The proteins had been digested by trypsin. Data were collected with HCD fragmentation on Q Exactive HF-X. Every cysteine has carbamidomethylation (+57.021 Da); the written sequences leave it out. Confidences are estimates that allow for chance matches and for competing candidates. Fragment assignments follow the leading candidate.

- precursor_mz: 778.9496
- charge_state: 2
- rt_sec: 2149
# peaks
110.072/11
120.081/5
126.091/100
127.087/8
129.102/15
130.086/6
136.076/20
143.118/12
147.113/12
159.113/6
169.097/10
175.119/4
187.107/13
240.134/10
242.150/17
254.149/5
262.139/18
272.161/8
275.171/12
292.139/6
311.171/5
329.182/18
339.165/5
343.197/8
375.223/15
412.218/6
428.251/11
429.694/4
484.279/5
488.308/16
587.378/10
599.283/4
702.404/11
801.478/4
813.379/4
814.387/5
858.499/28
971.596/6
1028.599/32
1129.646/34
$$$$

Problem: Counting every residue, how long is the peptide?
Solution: It has 15 residues.

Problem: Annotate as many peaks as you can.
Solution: {"y1 +K": 147.113, "y2 +D": 262.139, "y3 +L": 375.223, "y4 +L": 488.308, "y5 +V": 587.378, "y6 +D": 702.404, "y7 +V": 801.478, "y8 +G": 858.499, "y10 +GL": 1028.599, "y11 +T": 1129.646, "b2 +VS": 187.107, "b4 +AK[Acetyl]": 428.251, "y1-H2O": 129.102, "y1-NH3": 130.086, "b2-H2O": 169.097, "b3-H2O": 240.134, "a2": 159.113, "AK[Acetyl] internal": 242.150, "K[Acetyl]T-H2O internal": 254.149, "K[Acetyl]T internal": 272.161, "SAK[Acetyl]-H2O internal": 311.171, "SAK[Acetyl] internal": 329.182, "AK[Acetyl]T internal": 343.197, "imm. K(ac)-NH3": 126.091, "imm. K(ac)": 143.118}

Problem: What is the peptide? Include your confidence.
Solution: VSAK[Acetyl]TGLGVDVLLDK
Estimated confidence: very high, 99%

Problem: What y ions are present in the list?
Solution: y1, y2, y3, y4, y5, y6, y7, y8, y10 and y11.

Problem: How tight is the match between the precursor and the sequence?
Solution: The m/z should be 778.9483 in theory, so the error is +1.6 ppm.

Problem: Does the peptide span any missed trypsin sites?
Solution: Count: 0.